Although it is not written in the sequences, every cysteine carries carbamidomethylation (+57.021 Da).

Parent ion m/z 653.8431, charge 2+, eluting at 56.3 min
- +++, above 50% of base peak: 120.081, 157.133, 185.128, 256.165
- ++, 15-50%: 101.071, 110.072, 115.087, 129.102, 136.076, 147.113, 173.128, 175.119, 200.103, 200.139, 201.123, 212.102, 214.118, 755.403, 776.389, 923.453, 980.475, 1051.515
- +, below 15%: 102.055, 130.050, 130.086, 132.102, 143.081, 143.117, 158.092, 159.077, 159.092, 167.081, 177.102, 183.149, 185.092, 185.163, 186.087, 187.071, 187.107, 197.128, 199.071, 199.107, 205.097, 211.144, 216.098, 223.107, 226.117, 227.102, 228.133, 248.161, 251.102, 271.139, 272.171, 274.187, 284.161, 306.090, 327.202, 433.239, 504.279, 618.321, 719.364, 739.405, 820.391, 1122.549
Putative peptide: ALAAGFGTNANATK (confidence 99%)
Calculated monoisotopic mass: 1305.6677 Da; Precursor error: +3.0 ppm; Share of listed intensity explained: 59%; Cleavages seen: 11 of 13; Protein's organism: Danio rerio; Measured neutral mass: 1305.672 Da
Assignments: int. AA-CO (115.087), imm(F) (120.081), y1-H2O (129.102), y1-NH3 (130.086), int. AA (143.081), y1 (147.113), a2 (157.133), int. NA-CO (158.092), int. GT (159.077), int. GF-CO (177.102), b2 (185.128), int. NA (186.087), int. AAG (200.103), int. GF (205.097), int. TN (216.098), y2 (248.161), b3 (256.165), b4 (327.202), y4 (433.239), y5 (504.279), y6 (618.321), y7 (719.364), y8 (776.389), y9 (923.453), y10 (980.475), y11 (1051.515), y12 (1122.549)

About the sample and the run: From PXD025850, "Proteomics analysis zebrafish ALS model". The origin of the sample is Danio rerio. Sample conditions: material: whole larvae; time: 6 days post fertilization. Peptides were produced with trypsin as the protease. Instrument used: Q Exactive.